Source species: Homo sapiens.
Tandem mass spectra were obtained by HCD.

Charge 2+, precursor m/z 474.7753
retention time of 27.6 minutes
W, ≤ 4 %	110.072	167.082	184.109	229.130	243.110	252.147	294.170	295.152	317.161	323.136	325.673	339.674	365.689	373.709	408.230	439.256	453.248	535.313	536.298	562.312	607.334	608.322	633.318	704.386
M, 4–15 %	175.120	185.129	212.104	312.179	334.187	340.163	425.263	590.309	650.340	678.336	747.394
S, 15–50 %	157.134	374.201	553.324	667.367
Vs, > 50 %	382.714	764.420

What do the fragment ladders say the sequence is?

The neutral mass of the precursor (m/z 474.7753, 2+) is 947.536 Da.

From a start of water plus a proton (19.018), the y ions read from the C-terminal end:
y1 175.120: +156.102 = R
y2 312.179: +137.059 = H
y3 425.263: +113.084 = L/I
y4 553.324: +128.061 = Q
y5 667.367: +114.043 = N
y6 764.420: +97.053 = P
Subtracting the last y ion from MH+: 184.12 = a gap that fits A + L/I (order open)

These steps get as far as <184.12>PNQLHR, leaving the gaps open. Read L as L or I.

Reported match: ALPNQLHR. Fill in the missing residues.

Gap 184.12 -> AL (184.121)
Peptide mass: 947.530 Da (calculated).

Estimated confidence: 99%
Ion assignments:
y1 +R	175.12
y2 +H	312.18
y3 +L	425.26
y4 +Q	553.32
y5 +N	667.37
y5++	334.19
y6 +P	764.42
y6++	382.71
y7++ +L	439.26
b2 +AL	185.13
y2-H2O	294.17
y2-NH3	295.15
y4-H2O	535.31
y4-NH3	536.30
y5-NH3	650.34
y5-NH3++	325.67
y6-NH3	747.39
y6-NH3++	374.20
a2	157.13
internal-PN-CO	184.11
internal-PN	212.10
internal-NQ	243.11
internal-PNQ	340.16
internal-LPNQ	453.25
internal-PNQLH	590.31
Imm-H	110.07